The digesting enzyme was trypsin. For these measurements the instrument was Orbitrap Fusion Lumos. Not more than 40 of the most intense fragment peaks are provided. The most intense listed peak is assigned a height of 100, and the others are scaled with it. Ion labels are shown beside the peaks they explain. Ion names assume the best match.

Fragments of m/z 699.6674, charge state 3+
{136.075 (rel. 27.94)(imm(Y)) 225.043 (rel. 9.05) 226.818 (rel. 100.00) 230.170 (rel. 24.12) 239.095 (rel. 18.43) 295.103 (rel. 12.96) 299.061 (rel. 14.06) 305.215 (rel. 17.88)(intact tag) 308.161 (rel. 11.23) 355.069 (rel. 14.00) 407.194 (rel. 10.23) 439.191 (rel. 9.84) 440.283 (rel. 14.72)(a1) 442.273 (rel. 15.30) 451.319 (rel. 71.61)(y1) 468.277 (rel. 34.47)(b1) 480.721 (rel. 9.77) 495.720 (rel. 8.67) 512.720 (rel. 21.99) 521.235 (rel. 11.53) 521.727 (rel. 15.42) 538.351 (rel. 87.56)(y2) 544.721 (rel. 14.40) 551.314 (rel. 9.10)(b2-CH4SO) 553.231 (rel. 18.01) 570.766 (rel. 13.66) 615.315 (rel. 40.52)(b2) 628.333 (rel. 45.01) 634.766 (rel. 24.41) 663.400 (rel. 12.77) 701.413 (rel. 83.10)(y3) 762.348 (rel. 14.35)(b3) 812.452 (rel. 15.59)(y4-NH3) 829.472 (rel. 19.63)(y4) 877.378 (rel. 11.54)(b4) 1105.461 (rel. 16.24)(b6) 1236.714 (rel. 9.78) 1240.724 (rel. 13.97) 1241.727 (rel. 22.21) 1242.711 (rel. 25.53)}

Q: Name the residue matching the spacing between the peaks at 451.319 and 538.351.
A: The spacing comes out at 87.032. That corresponds to serine (S), residue mass 87.032.

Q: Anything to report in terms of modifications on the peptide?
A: Yes - a TMTpro tag on the N-terminus, oxidation on M2, oxidation on M3 and a TMTpro tag on K11.

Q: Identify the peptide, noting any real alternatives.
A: [+304.2071]-YM[+15.9949]M[+15.9949]DNNYQYSK[+304.2071] (0.99)

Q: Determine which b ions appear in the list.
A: b1, b2, b3, b4 and b6.